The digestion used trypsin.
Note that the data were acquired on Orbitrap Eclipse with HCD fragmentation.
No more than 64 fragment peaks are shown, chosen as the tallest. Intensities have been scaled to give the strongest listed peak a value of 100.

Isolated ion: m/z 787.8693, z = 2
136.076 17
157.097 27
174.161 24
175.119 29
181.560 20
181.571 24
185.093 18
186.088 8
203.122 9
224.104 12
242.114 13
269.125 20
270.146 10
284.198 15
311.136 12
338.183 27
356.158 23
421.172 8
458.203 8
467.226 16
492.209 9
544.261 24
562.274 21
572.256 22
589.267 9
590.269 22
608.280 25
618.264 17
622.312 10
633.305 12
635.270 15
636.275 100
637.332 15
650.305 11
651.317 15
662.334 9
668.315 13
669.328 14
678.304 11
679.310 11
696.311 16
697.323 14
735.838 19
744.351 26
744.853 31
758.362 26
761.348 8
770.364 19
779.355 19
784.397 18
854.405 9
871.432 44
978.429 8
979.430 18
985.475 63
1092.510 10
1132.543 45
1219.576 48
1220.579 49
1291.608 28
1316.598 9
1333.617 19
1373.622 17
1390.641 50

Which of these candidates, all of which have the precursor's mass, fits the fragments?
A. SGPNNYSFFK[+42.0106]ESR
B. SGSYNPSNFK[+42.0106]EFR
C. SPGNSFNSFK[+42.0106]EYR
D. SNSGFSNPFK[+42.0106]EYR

Option: C; peptide: SPGNSFNSFK[+42.0106]EYR.

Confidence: 99%
Peak assignments:
985.475 → y(7)
1390.641 → y(11)
1220.579 → y(9) isotope
1219.576 → y(9)
1132.543 → y(8)
871.432 → y(6)
744.853 → y(12) 2+ isotope
175.119 → y(1)
338.183 → y(2)
157.097 → a(2)
744.351 → y(12) 2+
356.158 → b(4)
269.125 → PGN internal
779.355 → p-NH3 2+
1333.617 → y(10)
735.838 → y(12)-NH3 2+
185.093 → b(2)
784.397 → y(5)
1373.622 → y(11)-NH3
136.076 → Imm-Y
467.226 → y(3)
637.332 → y(4)
242.114 → b(3)
224.104 → b(3)-H2O
854.405 → y(6)-NH3
1316.598 → y(10)-NH3